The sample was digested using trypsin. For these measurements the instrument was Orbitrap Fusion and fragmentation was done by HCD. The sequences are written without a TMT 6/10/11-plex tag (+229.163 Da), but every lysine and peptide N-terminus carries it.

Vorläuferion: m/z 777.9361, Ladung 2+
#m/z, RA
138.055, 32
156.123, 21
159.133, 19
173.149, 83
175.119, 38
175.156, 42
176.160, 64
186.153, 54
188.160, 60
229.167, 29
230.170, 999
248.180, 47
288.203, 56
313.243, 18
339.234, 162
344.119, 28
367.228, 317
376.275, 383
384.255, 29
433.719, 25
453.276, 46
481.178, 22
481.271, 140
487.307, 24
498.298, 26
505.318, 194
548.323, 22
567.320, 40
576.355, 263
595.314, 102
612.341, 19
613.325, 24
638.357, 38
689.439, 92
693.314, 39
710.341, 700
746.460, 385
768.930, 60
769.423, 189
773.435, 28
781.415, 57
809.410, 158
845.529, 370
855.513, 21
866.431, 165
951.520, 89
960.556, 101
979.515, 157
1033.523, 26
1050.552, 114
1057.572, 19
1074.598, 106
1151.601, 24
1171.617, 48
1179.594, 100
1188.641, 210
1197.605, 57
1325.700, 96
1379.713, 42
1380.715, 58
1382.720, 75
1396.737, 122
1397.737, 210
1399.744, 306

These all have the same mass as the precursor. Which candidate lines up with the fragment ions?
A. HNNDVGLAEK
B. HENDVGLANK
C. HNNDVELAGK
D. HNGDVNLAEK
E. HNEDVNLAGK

A fits best.

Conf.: secure
Peak identities: tag ion 230.17 | a1 339.23 | internal-NND 344.12 | b1 367.23 | y1 376.28 | b6++ 433.72 | a2 453.28 | b2 481.27 | y2-H2O 487.31 | y2 505.32 | a3 567.32 | y3 576.36 | b3 595.31 | y4 689.44 | b4-NH3 693.31 | b4 710.34 | y5 746.46 | parent-H2O++ 768.93 | parent-NH3++ 769.42 | a5 781.42 | b5 809.41 | y6 845.53 | b6 866.43 | a7 951.52 | y7 960.56 | b7 979.52 | b8-NH3 1033.52 | b8 1050.55 | y8-NH3 1057.57 | y8 1074.60 | a9 1151.60 | y9-NH3 1171.62 | b9 1179.59 | y9 1188.64